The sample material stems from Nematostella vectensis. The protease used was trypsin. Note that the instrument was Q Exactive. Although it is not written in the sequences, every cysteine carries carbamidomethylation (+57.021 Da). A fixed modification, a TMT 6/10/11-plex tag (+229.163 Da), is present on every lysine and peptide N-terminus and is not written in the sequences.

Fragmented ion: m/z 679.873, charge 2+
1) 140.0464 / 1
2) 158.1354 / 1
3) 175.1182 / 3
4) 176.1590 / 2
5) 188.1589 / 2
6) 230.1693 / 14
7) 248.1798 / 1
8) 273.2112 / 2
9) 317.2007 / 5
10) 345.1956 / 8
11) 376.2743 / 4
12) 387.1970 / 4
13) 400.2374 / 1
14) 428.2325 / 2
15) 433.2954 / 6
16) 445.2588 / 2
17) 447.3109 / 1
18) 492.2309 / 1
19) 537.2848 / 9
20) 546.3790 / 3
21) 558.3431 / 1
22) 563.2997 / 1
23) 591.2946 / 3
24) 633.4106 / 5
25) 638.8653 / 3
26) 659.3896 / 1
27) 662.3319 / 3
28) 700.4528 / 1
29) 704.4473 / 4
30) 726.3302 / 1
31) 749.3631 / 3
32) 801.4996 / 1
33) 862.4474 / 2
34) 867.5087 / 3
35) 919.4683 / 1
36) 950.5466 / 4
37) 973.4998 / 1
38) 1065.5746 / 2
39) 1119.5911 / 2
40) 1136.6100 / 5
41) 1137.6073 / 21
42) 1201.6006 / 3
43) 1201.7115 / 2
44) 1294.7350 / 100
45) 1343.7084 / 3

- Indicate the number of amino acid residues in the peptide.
  Peptide length = 8 residues.

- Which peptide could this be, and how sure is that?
  - DM(ox)YASLGK (99%)

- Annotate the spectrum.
  230.1693 -> intact tag, 345.1956 -> b1, 433.2954 -> y2, 633.4106 -> y4, 317.2007 -> a1, 376.2743 -> y1, 704.4473 -> y5, 950.5466 -> y7-64, 546.3790 -> y3, 749.3631 -> b5-64, 662.3319 -> b4-64, 867.5087 -> y6, 591.2946 -> b3-64, 428.2325 -> b2-64, 862.4474 -> b6-64, 919.4683 -> b7-64, 492.2309 -> b2, 726.3302 -> b4

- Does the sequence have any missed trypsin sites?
  No site was missed.

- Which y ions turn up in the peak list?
  y1, y2, y3, y4, y5 and y6.